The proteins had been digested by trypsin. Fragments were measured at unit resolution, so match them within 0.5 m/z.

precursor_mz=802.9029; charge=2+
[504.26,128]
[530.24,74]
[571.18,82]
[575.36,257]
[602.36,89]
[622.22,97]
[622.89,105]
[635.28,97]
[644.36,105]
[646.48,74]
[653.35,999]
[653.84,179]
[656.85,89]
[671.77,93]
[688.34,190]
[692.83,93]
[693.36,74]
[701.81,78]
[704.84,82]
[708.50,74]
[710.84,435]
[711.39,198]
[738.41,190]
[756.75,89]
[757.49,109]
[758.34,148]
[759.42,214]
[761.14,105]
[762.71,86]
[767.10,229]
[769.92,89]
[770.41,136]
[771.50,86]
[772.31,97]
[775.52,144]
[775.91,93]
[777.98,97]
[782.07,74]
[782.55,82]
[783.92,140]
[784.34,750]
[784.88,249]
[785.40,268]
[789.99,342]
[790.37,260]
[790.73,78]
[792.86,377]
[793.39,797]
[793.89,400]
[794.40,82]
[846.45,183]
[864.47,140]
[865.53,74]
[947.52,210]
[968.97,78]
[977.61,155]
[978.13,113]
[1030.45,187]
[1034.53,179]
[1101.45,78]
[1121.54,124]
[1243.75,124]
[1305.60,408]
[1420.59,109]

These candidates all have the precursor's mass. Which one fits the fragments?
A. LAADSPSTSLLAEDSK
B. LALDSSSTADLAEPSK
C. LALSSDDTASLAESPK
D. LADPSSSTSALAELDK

The peptide is LADPSSSTSALAELDK (D). In terms of matched b and y ions, the counts are 3 for A, 7 for B, 4 for C and 15 for D.

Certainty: 0.99
What each peak is: y4 = 504.26; y5 = 575.36; y6 = 688.34; y7 = 759.42; y8 = 846.45; y9 = 947.52; y10 = 1034.53; y11 = 1121.54; y13 = 1305.60; y13 2+ = 653.35; y14 = 1420.59; y14 2+ = 710.84; b6 = 571.18; b11 = 1030.45; b12 = 1101.45; y14-H2O 2+ = 701.81; precursor-H2O 2+ = 793.89